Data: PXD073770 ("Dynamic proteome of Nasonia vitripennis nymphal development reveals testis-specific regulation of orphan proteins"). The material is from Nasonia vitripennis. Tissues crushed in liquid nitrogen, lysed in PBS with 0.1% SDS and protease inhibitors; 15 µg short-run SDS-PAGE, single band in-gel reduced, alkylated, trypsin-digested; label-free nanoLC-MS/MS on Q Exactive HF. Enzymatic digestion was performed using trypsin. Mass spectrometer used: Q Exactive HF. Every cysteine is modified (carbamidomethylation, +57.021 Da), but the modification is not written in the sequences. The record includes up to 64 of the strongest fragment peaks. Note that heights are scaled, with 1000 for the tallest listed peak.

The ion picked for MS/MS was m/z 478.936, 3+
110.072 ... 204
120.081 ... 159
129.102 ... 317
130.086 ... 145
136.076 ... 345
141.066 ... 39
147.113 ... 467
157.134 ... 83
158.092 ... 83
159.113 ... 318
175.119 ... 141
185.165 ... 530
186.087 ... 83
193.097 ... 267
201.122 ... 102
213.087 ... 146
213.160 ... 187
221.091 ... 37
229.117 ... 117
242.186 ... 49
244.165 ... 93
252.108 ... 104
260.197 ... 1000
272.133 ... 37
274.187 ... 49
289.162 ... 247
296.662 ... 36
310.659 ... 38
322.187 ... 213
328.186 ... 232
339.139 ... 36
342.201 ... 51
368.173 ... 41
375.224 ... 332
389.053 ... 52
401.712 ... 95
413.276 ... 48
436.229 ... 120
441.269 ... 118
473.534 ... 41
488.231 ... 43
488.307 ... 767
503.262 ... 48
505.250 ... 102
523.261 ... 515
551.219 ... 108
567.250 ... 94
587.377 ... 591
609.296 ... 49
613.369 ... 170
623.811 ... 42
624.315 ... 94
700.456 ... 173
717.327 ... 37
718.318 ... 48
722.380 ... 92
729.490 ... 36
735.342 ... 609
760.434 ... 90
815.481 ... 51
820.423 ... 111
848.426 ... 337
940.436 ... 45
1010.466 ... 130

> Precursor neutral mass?
M = (m/z − 1.00728) × 3 = 1433.786 Da.

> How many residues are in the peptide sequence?
Residue count: 13.

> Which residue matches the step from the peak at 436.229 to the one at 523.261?
The gap amounts to 87.032; the matching residue is serine (S) at residue mass 87.032.

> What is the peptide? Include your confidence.
ALHNSPDLVIDIK (99%)

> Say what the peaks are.
110.072 -> H immonium; 129.102 -> y1-H2O+; 130.086 -> y1-NH3+; 147.113 -> y1+; 157.134 -> a2+; 185.165 -> int. LV-CO; 201.122 -> int. DL-CO; 213.087 -> int. PD; 213.160 -> int. LV; 229.117 -> int. DL; 242.186 -> y2-H2O+; 252.108 -> int. HN; 260.197 -> y2+; 310.659 -> b6++; 322.187 -> b3+; 328.186 -> int. DLV; 339.139 -> int. HNS; 342.201 -> int. IDI; 368.173 -> b7++; 375.224 -> y3+; 436.229 -> b4+; 441.269 -> int. DLVI; 488.307 -> y4+; 505.250 -> b5-H2O+; 523.261 -> b5+; 587.377 -> y5+; 700.456 -> y6+; 717.327 -> b7-H2O+; 718.318 -> b7-NH3+; 735.342 -> b7+; 815.481 -> y7+; 848.426 -> b8+

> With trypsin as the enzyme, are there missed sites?
It has none.

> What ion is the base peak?
m/z 260.197 corresponds to y2+, i.e. the last 2 residues (IK), charge 1+.

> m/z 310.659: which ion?
m/z 310.659 represents b6++, namely the first 6 residues (ALHNSP), charge 2+.